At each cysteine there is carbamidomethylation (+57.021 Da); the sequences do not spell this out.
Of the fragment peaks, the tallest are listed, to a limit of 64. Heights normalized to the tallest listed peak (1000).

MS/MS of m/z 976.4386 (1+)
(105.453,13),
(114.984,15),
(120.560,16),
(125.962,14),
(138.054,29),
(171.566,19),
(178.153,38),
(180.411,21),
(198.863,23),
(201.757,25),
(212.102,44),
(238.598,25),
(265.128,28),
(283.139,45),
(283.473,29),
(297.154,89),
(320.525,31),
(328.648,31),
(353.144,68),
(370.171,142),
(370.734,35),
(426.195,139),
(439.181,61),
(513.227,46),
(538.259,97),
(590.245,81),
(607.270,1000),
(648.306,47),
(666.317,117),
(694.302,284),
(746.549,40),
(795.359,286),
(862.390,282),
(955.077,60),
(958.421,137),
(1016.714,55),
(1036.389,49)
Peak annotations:
439.181	y3 +QEY
607.270	y5 +PA
694.302	y6 +S
862.390	y8 +PA
212.102	b2 +NP
283.139	b3 +A
370.171	b4 +S
538.259	b6 +PA
666.317	b7 +Q
795.359	b8 +E
590.245	y5-NH3
353.144	b4-NH3
648.306	b7-H2O
958.421	precursor-H2O
297.154	int. PAQ
426.195	int. PAQE
Proposed sequence: NPASPAQEY (near certain)
Modifications: none
Chemical formula: C42H61N11O16
Monoisotopic mass: 975.4298 Da
Precursor mass error: +1.6 ppm
Bond coverage: 7 of 8
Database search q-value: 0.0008
Observed mass: 975.431 Da

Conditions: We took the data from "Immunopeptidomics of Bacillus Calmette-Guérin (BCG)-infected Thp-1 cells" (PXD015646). Experimental condition: organism: Homo sapiens infected with Mycobacterium bovis BCG; strain: THP-1; material: macrophage-like cells (PMA-differentiated); treatment: infection with BCG-GFP; extract: HLA class I-bound peptides (W6/32 immunoprecipitation); fraction: pooled odd HPLC fractions. Keep in mind that nobody digested this sample with a protease before measuring it. Instrument for these spectra: Orbitrap Fusion Lumos.